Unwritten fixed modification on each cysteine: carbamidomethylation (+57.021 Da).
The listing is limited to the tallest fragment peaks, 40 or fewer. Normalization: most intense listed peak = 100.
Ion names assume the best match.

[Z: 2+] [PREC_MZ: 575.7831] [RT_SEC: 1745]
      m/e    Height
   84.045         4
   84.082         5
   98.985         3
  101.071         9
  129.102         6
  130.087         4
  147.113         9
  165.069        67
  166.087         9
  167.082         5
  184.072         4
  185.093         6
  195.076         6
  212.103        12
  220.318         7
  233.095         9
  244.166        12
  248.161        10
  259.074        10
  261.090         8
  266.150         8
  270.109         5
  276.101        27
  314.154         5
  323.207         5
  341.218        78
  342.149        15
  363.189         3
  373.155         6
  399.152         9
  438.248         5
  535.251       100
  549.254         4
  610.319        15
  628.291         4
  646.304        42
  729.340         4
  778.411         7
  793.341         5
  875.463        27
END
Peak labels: 147.11 y1 | 244.17 y2 | 341.22 y3 | 610.32 y6 | 778.41 y8 | 875.46 y9 | 276.10 b2 | 373.16 b3 | 129.10 y1-H2O | 130.09 y1-NH3 | 323.21 y3-H2O | 212.10 b2-CH4SO | 259.07 b2-NH3 | 266.15 int PPA | 270.11 int PGD | 535.25 int PPAPGD | 84.05 immonium Q-NH3 | 84.08 immonium K-NH3 | 101.07 immonium Q
Possible sequences:
#1 M[Oxidation]QPPAPGDPPK (99%)
Molecular formula: C50H79N13O16S; Precursor mass error: +2.4 ppm; Share of listed intensity explained: 60%; Bonds covered: 6 of 10; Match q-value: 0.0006; Stretches of unproven order: M1-Q2, P4-A5, P6-D8
Another precursor seems to contribute: EMVM[Oxidation]PGEDTK (2+, m/z 576.75): 248.16 y2 | 261.09 b2 | 363.19 y3 | 549.25 y5 | 646.30 y6 | 793.34 y7

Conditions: Source species: Drosophila melanogaster. Recorded for this sample: material: flight muscle. The enzyme used for digestion was trypsin. Acquired on Q Exactive HF with HCD.